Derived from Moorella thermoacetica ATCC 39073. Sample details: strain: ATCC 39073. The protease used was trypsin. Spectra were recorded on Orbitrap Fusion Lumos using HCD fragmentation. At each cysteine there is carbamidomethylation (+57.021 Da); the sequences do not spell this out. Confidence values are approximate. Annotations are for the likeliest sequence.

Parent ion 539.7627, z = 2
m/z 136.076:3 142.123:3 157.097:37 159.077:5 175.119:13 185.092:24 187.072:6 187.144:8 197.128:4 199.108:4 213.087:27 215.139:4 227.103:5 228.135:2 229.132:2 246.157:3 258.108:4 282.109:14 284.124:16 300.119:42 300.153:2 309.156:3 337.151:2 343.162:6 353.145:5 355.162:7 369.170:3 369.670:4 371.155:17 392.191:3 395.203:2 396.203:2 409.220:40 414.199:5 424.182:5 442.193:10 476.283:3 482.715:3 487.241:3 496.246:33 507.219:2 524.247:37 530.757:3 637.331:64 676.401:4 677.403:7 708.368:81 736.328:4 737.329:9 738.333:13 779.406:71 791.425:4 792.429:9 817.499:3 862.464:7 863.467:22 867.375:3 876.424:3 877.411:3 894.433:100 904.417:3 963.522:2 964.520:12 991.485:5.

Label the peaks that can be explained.
mz,ion
175.119,y1
246.157,y2
409.220,y3
524.247,y4
637.331,y5
708.368,y6
779.406,y7
894.433,y8
991.485,y9
496.246,y9++
185.092,b2
300.119,b3
371.155,b4
442.193,b5
229.132,y2-NH3
392.191,y3-NH3
507.219,y4-NH3
876.424,y8-H2O
877.411,y8-NH3
487.241,y9-H2O++
282.109,b3-H2O
353.145,b4-H2O
424.182,b5-H2O
157.097,a2
343.162,a4
414.199,a5
530.757,precursor-H2O++
159.077,int(DA-CO)
187.072,int(DA)
213.087,int(PD)
258.108,int(DAA)
284.124,int(PDA)
300.153,int(ALD)
355.162,int(PDAA)
136.076,imm Y

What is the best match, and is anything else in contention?
SPDAALDYAR
Probability correct: 99%
Competing matches: -
Probable co-eluting peptide: ITADSITTVR, charge 2, m/z 538.80; its peaks: b2 215.139, y4 476.283, y6 676.401, y7 791.425, y8 862.464